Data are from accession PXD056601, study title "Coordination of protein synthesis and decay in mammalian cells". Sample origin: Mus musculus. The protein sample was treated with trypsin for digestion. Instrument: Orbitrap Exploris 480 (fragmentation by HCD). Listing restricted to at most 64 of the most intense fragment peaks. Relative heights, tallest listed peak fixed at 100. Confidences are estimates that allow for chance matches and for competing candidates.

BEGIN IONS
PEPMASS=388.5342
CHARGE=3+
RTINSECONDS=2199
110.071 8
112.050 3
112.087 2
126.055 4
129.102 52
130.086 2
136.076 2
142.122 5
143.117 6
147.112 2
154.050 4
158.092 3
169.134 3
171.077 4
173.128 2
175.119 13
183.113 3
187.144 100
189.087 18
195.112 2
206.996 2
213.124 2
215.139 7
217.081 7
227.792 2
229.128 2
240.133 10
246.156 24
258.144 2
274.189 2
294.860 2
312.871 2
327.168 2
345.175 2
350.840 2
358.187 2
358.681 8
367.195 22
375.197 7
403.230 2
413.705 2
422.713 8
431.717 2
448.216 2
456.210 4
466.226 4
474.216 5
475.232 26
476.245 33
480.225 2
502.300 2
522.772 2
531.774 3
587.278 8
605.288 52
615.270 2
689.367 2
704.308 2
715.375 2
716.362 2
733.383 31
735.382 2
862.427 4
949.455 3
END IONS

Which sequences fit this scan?
TLSEKETEAR (0.99)

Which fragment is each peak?
112.087: imm R-NH3, 158.092: y1-NH3, 175.119: y1, 187.144: a2, 189.087: internal-SE-CO, 215.139: b2, 217.081: internal-SE, 229.128: y2-NH3, 240.133: internal-EK-H2O, 246.156: y2, 258.144: internal-EK, 327.168: internal-SEK-H2O, 345.175: internal-SEK, 358.187: y6-H2O 2+, 358.681: y6-NH3 2+, 367.195: y6 2+, 375.197: y3, 422.713: y7-H2O 2+, 431.717: y7 2+, 466.226: y8-H2O 2+, 474.216: internal-SEKE, 475.232: y8 2+, 476.245: y4, 522.772: y9-H2O 2+, 531.774: y9 2+, 587.278: y5-H2O, 605.288: y5, 715.375: y6-H2O, 716.362: y6-NH3, 733.383: y6, 862.427: y7, 949.455: y8

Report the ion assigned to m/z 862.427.
Peak at m/z 862.427, assigned y7: the last 7 residues (EKETEAR), charge 1+.